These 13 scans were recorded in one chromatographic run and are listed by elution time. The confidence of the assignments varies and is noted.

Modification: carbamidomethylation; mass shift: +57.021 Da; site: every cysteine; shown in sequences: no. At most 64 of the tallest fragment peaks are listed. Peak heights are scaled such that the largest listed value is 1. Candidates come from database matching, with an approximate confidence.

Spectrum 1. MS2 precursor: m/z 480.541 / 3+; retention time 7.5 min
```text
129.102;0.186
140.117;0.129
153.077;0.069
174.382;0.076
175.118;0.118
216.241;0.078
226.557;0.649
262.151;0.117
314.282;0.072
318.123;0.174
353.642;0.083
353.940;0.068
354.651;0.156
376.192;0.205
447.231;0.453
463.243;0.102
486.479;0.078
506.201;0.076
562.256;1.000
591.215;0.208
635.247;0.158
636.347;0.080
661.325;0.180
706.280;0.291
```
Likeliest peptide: DSNDM[+15.9949]SIVGENSR, 0.90
Peak assignments:
175.118  y1+
262.151  y2+
376.192  y3+
562.256  y5+
661.325  y6+

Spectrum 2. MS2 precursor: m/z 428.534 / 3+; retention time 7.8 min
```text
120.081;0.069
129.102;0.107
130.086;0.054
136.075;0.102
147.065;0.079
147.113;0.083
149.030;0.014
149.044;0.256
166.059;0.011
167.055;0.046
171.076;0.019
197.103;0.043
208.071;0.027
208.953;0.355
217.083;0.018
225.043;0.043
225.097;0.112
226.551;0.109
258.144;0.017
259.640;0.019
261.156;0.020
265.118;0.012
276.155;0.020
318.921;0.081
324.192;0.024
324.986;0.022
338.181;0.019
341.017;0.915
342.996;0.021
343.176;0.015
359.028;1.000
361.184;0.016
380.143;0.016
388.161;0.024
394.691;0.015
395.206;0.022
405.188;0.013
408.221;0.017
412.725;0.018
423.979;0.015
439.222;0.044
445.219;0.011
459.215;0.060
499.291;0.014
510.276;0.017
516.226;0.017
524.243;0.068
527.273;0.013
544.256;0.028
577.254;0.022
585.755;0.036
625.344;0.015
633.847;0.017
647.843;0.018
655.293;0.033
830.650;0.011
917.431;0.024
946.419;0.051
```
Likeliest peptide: LSHYQSEYEK, 0.90
Peak assignments:
129.102  y1-H2O+
130.086  y1-NH3+
136.075  Y immonium
147.113  y1+
258.144  y2-H2O+
276.155  y2+
338.181  b3+
439.222  y3+
585.755  y9++
655.293  y5+
946.419  y7+

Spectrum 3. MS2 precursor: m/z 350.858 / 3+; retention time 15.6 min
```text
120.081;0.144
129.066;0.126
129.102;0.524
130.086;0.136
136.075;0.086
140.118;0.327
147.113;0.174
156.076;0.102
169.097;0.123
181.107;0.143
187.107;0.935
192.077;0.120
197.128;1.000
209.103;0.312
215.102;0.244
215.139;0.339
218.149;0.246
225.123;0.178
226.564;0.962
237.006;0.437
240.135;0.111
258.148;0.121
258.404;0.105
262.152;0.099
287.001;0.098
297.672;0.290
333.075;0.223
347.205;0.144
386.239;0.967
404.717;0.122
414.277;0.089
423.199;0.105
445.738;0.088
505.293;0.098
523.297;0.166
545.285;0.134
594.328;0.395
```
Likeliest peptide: ELDVAHPAAK, 0.99
Peak assignments:
129.102  y1-H2O+
130.086  y1-NH3+
147.113  y1+
215.139  a2+
218.149  y2+
225.123  b2-H2O+
240.135  int. PAA
262.152  y5++
297.672  y6++
347.205  y7++
386.239  y4+
404.717  y8++
423.199  int. DVAH
523.297  y5+
594.328  y6+

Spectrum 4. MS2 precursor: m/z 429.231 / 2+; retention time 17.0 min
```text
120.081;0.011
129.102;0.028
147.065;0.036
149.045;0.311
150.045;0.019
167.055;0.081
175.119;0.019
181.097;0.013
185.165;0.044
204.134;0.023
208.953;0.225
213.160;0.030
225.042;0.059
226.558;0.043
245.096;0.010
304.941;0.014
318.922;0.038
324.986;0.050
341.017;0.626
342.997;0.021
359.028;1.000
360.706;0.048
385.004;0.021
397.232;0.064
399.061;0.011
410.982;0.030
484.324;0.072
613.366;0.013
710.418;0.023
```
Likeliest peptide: M[+15.9949]PEPIVR, 0.90
Peak assignments:
175.119  y1+
181.097  b2-CH4SO+
245.096  b2+
397.232  precursor-CH4SO++
484.324  y4+
613.366  y5+
710.418  y6+

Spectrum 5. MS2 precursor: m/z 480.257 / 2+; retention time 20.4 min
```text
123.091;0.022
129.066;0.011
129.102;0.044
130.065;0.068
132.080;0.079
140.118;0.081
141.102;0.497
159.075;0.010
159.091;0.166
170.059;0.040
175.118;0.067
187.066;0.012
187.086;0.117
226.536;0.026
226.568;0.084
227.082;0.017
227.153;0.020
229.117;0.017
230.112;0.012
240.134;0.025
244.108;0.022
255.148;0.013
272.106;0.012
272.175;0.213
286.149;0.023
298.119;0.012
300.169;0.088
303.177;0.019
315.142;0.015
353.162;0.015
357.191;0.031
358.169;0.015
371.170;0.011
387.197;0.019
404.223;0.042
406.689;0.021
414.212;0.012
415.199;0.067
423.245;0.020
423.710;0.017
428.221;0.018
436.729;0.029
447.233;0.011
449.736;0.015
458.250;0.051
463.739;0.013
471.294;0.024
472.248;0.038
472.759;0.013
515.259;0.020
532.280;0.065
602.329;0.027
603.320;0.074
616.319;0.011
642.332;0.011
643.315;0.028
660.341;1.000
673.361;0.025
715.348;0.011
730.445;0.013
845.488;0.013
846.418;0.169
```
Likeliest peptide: LWGAQTQR, 0.99
Peak assignments:
129.066  int. GA
159.091  W immonium
175.118  y1+
230.112  int. QT
244.108  int. WG
272.175  a2+
286.149  y2-NH3+
300.169  b2+
303.177  y2+
315.142  int. WGA
357.191  b3+
358.169  int. QTQ
387.197  y3-NH3+
404.223  y3+
415.199  y7-NH3++
423.710  y7++
515.259  y4-NH3+
532.280  y4+
603.320  y5+
642.332  y6-H2O+
643.315  y6-NH3+
660.341  y6+
846.418  y7+

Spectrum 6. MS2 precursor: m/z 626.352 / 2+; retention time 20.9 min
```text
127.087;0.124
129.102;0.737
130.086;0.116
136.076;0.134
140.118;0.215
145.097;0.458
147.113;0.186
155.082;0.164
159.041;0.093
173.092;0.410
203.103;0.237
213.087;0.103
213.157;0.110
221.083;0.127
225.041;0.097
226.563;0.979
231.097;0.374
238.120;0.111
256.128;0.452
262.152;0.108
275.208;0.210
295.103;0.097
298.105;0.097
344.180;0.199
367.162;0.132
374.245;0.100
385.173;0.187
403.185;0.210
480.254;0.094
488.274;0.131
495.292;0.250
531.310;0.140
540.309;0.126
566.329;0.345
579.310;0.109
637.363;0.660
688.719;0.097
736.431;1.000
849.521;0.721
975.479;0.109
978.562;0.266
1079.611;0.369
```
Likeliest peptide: ATTELVAAGYKK, 0.99
Peak assignments:
129.102  y1-H2O+
130.086  y1-NH3+
136.076  Y immonium
145.097  a2+
147.113  y1+
155.082  b2-H2O+
173.092  b2+
203.103  int. TT
213.087  int. TE-H2O
231.097  int. TE
256.128  b3-H2O+
275.208  y2+
344.180  int. TEL
385.173  b4-H2O+
403.185  b4+
495.292  y4+
540.309  y10++
566.329  y5+
637.363  y6+
736.431  y7+
849.521  y8+
978.562  y9+
1079.611  y10+

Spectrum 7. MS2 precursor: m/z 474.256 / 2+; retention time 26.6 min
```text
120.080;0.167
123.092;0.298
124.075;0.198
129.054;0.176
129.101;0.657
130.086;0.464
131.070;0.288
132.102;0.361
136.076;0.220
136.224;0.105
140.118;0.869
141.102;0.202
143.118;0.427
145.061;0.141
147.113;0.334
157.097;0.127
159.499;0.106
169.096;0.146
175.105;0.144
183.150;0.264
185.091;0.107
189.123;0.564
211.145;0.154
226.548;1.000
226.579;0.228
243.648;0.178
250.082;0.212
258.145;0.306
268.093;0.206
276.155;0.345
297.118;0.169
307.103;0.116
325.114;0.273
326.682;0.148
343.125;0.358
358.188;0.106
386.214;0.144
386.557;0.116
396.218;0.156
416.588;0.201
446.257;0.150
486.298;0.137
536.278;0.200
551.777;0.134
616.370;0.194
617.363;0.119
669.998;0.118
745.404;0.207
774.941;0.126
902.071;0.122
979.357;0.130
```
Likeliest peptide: unassigned

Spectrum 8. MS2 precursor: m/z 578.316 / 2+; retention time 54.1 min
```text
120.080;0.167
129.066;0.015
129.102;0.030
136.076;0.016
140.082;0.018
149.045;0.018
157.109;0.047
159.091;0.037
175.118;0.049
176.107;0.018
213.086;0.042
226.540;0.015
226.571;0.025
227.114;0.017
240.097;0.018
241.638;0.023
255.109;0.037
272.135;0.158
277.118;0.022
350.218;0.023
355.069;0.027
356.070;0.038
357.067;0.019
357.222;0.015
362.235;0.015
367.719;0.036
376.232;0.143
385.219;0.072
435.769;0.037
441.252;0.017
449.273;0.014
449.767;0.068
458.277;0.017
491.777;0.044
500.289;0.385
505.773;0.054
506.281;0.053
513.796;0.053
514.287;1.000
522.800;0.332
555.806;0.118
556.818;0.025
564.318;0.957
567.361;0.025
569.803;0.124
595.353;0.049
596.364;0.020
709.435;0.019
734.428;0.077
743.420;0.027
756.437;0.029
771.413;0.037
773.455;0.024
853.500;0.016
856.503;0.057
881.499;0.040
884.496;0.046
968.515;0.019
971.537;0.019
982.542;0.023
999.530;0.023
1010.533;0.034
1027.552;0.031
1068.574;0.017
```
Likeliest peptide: RDIDEPVRR, 0.90
Peak assignments:
157.109  y1-H2O+
175.118  y1+
255.109  b2-NH3+
272.135  b2+
357.222  a3+
385.219  b3+
569.803  precursor-NH3++
771.413  y6+
884.496  y7+
999.530  y8+

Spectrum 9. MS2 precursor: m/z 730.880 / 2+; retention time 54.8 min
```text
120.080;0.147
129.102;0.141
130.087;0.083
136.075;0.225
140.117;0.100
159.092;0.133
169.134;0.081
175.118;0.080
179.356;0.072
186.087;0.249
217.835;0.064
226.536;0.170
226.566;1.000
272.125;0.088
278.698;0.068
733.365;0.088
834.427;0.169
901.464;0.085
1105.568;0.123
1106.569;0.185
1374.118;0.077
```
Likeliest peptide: ANVAGTLTLADVCR, 0.90
Peak assignments:
175.118  y1+
186.087  b2+
733.365  y6+
834.427  y7+
1105.568  y10+

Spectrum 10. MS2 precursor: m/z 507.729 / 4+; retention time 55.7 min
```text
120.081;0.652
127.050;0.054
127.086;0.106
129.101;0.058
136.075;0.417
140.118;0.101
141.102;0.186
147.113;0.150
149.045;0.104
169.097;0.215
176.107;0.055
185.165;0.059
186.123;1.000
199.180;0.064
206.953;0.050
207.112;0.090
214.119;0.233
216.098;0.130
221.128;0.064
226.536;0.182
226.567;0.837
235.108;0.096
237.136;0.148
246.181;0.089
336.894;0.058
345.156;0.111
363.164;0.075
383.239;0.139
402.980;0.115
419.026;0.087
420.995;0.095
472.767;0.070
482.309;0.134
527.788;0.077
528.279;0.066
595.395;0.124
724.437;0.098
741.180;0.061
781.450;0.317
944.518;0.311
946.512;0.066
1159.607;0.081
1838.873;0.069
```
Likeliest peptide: unidentified
Several fragments fit a peptide of similar m/z: NVFSQYGEIVHVK [z=3] - y1+ 147.113, b2+ 214.119, y2+ 246.181, y3+ 383.239, y4+ 482.309, y5+ 595.395, y6+ 724.437, y8+ 944.518, y10+ 1159.607

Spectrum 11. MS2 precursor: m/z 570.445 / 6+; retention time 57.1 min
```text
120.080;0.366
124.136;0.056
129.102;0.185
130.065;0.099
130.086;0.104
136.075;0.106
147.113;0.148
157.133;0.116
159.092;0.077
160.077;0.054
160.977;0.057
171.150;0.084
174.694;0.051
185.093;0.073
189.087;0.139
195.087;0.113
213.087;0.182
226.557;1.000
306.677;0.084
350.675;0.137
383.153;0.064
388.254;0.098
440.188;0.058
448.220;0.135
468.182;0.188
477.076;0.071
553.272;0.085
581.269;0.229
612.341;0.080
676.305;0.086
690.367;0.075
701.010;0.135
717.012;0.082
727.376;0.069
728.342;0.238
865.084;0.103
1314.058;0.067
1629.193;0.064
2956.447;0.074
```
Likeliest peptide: SENHLFPDAIGHHIQGVTIHDGEWDSHGAIK, 0.90
Peak assignments:
120.080  F immonium
129.102  y1-H2O+
130.086  y1-NH3+
147.113  y1+
159.092  W immonium
185.093  int. PD-CO
189.087  a2+
195.087  int. GH
213.087  int. PD
306.677  y6++
388.254  y4+
440.188  a4+
448.220  y8-H2O++
468.182  b4+
553.272  a5+
581.269  b5+
612.341  y6+
676.305  y12++
727.376  y7+
728.342  b6+
865.084  y24+++

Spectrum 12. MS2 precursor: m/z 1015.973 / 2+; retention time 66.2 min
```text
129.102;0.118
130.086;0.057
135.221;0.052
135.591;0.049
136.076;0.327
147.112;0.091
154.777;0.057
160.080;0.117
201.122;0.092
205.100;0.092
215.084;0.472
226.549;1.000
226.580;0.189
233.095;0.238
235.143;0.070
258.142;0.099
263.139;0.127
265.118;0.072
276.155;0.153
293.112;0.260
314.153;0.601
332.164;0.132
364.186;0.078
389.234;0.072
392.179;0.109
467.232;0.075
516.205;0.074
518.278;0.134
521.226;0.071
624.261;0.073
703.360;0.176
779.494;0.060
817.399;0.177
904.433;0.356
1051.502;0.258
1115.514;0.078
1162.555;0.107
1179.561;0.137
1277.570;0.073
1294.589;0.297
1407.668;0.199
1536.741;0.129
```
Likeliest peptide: MTVYELDQFSNGQEIEK, 0.99
Peak assignments:
129.102  y1-H2O+
130.086  y1-NH3+
136.076  Y immonium
147.112  y1+
201.122  int. TV
205.100  a2+
215.084  b2-H2O+
233.095  b2+
235.143  int. VY-CO
258.142  y2-H2O+
263.139  int. VY
265.118  int. YE-CO
276.155  y2+
293.112  int. YE
314.153  b3-H2O+
332.164  b3+
364.186  int. TVY
389.234  y3+
392.179  int. VYE
518.278  y4+
521.226  int. YELD
624.261  b5+
703.360  y6+
817.399  y7+
904.433  y8+
1051.502  y9+
1179.561  y10+
1277.570  y11-NH3+
1294.589  y11+
1407.668  y12+

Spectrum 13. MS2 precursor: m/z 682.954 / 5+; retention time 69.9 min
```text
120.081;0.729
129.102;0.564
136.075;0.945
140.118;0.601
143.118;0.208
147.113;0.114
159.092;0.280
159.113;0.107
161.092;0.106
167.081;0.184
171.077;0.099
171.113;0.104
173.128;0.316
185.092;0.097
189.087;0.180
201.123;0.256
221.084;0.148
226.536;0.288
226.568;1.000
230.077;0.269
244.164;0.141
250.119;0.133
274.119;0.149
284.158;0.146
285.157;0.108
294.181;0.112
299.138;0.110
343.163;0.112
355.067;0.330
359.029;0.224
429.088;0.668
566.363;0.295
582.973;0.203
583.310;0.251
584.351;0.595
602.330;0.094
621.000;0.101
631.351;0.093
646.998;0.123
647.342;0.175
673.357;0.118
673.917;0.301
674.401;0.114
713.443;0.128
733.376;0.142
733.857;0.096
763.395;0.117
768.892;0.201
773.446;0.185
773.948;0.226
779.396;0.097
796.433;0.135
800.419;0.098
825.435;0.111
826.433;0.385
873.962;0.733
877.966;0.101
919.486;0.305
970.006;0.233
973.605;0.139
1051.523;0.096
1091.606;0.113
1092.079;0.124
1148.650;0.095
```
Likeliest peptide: LKASTDFVGLNYYTSVFSNHLEKPDPSKPR, 0.60
Peak assignments:
120.081  F immonium
136.075  Y immonium
285.157  int. GLN
584.351  y5+
646.998  y17+++
763.395  b7+
779.396  y7-NH3+
796.433  y7+
826.433  y14++
919.486  b9+
970.006  y17++
1051.523  y18++
1148.650  y10-H2O+

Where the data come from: The sample comes from Arabidopsis thaliana. The proteins had been digested by trypsin. Recorded with HCD fragmentation (instrument: Orbitrap Exploris 480).